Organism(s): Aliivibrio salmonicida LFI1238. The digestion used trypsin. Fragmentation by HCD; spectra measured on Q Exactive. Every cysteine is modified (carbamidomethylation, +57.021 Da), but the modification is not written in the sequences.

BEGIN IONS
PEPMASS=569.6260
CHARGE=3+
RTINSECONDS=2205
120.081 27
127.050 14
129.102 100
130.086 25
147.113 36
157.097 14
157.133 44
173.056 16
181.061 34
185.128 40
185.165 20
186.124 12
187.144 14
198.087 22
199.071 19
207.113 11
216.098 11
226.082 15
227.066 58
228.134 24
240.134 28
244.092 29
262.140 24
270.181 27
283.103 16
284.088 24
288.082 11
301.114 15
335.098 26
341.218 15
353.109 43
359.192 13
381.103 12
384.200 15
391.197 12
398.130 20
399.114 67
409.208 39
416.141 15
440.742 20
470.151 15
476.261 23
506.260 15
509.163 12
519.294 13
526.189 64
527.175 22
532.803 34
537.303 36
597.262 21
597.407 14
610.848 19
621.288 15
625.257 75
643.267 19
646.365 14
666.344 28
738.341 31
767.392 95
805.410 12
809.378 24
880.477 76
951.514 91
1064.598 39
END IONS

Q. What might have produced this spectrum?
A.
* QDGDAGVLALTEKFDK (99%)

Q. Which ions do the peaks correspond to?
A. 120.081 (F immonium), 129.102 (y1-H2O), 130.086 (y1-NH3), 147.113 (y1), 157.097 (internal GV), 157.133 (internal LA-CO), 173.056 (internal DG), 185.128 (internal LA), 216.098 (a2), 226.082 (b2-H2O), 227.066 (b2-NH3), 228.134 (internal AGV), 244.092 (b2), 262.140 (y2), 270.181 (internal GVL), 283.103 (b3-H2O), 284.088 (b3-NH3), 288.082 (internal DGD), 301.114 (b3), 341.218 (internal AGVL), 359.192 (internal TEK), 384.200 (y6++), 391.197 (y3-H2O), 398.130 (b4-H2O), 399.114 (b4-NH3), 409.208 (y3), 416.141 (b4), 440.742 (y7++), 470.151 (b5-NH3), 476.261 (y8++), 506.260 (internal TEKF), 519.294 (y4-H2O), 526.189 (b6-H2O), 527.175 (b6-NH3), 532.803 (y9++), 537.303 (y4), 610.848 (y11++), 625.257 (b7-H2O), 643.267 (b7), 646.365 (y12++), 666.344 (y5), 738.341 (b8-H2O), 767.392 (y6), 809.378 (b9-H2O), 880.477 (y7), 951.514 (y8), 1064.598 (y9)

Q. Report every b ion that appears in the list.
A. b2, b3, b4 and b7.

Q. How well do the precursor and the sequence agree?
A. The m/z calculates to 569.6247, so the error is +2.3 ppm.

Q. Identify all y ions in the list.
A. y1, y2, y3, y4, y5, y6, y7, y8, y9, y11 and y12.

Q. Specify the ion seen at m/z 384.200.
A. The m/z 384.200 peak is y6++, meaning the last 6 residues (TEKFDK), charge 2+.